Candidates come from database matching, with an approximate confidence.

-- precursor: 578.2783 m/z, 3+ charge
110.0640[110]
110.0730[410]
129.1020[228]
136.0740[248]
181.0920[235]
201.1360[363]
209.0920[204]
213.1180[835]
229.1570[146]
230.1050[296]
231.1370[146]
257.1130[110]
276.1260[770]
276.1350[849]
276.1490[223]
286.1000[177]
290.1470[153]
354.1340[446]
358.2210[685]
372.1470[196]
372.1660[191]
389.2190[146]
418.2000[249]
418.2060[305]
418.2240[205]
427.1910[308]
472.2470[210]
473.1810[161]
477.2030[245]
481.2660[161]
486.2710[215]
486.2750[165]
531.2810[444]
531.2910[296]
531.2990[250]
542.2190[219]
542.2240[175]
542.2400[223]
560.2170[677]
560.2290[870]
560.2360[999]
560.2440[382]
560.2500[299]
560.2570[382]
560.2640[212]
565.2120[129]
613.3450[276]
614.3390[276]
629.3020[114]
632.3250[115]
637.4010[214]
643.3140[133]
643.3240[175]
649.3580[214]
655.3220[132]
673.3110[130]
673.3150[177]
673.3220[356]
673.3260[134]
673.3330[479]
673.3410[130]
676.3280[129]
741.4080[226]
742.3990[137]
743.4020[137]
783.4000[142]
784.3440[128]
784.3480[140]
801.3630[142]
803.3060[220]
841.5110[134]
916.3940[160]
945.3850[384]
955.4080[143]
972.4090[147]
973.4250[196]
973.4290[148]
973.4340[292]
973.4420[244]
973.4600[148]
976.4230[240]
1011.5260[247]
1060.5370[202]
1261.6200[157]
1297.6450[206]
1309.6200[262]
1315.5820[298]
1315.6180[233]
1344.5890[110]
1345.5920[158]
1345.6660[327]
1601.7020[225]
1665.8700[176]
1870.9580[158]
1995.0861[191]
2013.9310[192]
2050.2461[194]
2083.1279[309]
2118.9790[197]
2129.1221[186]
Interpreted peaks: 372.1470: y3+ +HTD, 473.1810: y4+ +T, 560.2290: y5+ +S, 673.3150: y6+ +L, 801.3630: y7+ +Q, 916.3940: y8+ +D, 973.4250: y9+ +G, 1315.6180: y12+ +LTQ, 290.1470: b3+ +AAF, 418.2060: b4+ +Q, 531.2910: b5+ +L, 632.3250: b6+ +T, 1060.5370: b10+, 354.1340: y3-H2O+, 542.2190: y5-H2O+, 655.3220: y6-H2O+, 784.3480: y7-NH3+, 955.4080: y9-H2O+, 542.2400: y10-H2O++, 614.3390: b6-H2O+, 742.3990: b7-H2O+, 1344.5890: b13-NH3+, 389.2190: internal-FQL, 427.1910: internal-STHT, 110.0730: immonium H, 1345.5920: b13-NH3+ M+1
Proposed peptide: AAFQLTQGDQLSTHTD (99%)
PTMs: none
Monoisotopic mass: 1731.8064 Da
Backbone bonds with an ion: 11 of 15
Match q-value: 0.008
Protein: Lymphotoxin-alpha (LTA, P01374)
Species: Homo sapiens

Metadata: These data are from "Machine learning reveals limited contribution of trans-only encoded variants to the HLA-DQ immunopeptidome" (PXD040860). Organism: Homo sapiens. Experimental condition: run type: fraction series; strain: IHW09060; material: HLA-homozygous B lymphoblastoid cells; medium: RPMI with 15% fetal bovine serum and sodium pyruvate; extract: HLA-DQ-bound peptides (SPVL3 antibody affinity eluate); fraction: RP-HPLC fraction 20. The experiment did not involve protease digestion of the sample. Tandem mass spectra were obtained on TripleTOF 5600.